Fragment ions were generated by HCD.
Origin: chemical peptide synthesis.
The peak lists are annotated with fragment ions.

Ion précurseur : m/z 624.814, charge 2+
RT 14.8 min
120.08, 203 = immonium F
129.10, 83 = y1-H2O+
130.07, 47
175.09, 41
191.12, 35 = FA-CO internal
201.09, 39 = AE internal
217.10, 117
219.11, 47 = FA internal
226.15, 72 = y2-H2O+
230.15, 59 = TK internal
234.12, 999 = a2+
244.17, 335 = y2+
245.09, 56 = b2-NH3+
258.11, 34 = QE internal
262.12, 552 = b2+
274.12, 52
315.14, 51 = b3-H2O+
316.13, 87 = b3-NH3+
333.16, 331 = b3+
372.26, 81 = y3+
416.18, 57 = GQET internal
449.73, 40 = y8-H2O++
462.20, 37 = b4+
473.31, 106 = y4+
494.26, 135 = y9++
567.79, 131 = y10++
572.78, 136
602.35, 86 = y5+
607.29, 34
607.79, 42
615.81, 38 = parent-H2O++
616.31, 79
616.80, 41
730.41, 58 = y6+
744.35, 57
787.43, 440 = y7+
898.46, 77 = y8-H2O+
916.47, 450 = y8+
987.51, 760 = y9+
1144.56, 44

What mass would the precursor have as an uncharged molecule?
1247.613 Da, obtained as 2 × (m/z − 1.00728).

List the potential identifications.
NFAEGQETKPK, probability 99%

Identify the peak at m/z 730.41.
At m/z 730.41 the ion is y6+, which denotes the last 6 residues (QETKPK), charge 1+.

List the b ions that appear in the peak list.
b2, b3 and b4.

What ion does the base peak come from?
m/z 234.12 represents a2+, namely the first 2 residues (NF), charge 1+, minus CO.